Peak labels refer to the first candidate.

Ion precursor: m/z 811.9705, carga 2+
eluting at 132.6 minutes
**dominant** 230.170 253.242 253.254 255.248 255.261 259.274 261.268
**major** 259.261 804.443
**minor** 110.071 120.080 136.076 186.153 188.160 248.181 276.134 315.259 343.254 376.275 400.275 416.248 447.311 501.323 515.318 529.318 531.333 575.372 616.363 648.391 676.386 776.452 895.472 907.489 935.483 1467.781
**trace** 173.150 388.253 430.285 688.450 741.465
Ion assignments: 230.170 (tag ion) | 804.443 (b5) | 529.318 (b3) | 376.275 (y1) | 343.254 (b1) | 315.259 (a1) | 935.483 (b6) | 676.386 (b4) | 575.372 (y3) | 907.489 (a6) | 447.311 (y2) | 776.452 (a5) | 400.275 (b2) | 501.323 (a3) | 120.080 (immonium F) | 648.391 (a4) | 688.450 (y4) | 430.285 (y2-NH3)
Suggested sequence: [+229.1629]-IGEFQMIQAK[+229.1629] (99%)
Molecular formula: C68[13C]8H125N15[15N]2O19S
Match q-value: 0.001
Source protein: Isovaleryl-CoA dehydrogenase, mitochondrial (MGAL_10B069098, A0A8B6BRE1)
Protein positions: 316-325
Order not shown by the fragments: none

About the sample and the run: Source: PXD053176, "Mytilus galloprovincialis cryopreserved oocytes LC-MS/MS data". Source species: Mytilus galloprovincialis. Sample conditions: material: oocytes; multiplexed conditions: seawater control, DMSO 1.5 M, ethylene glycol 1.5 M, each cryoprotectant with flash freezing or monitored slow freezing; fraction: 7. Protein cleavage by trypsin. Data were collected on LTQ Orbitrap Elite.